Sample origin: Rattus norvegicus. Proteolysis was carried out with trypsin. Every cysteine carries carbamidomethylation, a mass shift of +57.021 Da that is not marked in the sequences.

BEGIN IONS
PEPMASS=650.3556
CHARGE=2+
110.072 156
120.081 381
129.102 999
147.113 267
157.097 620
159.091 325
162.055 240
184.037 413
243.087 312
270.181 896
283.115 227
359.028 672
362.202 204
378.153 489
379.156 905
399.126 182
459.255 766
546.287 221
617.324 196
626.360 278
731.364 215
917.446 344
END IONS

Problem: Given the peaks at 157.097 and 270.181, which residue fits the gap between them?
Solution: The gap comes to 113.084. The residue that fits is leucine or isoleucine (L/I), residue mass 113.084.

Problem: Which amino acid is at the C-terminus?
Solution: K, that is, lysine.

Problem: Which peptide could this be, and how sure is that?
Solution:
  GVLIWNASPSQK (confidence 0.99)

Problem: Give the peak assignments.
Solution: y1 (147.113); y3 (362.202); y4 (459.255); y5 (546.287); y6 (617.324); y7 (731.364); y8 (917.446); b2 (157.097); b3 (270.181); a2 (129.102); Imm-W (159.091)

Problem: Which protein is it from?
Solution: Lymphatic vessel endothelial hyaluronan receptor 1 (Lyve1, A0ABK0LFD9), residues 140 to 151.

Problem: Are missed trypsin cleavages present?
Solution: No.

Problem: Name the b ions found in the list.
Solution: b2 and b3.

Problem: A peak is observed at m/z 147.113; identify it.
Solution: That's y1 at m/z 147.113, in other words the last residue (K), charge 1+.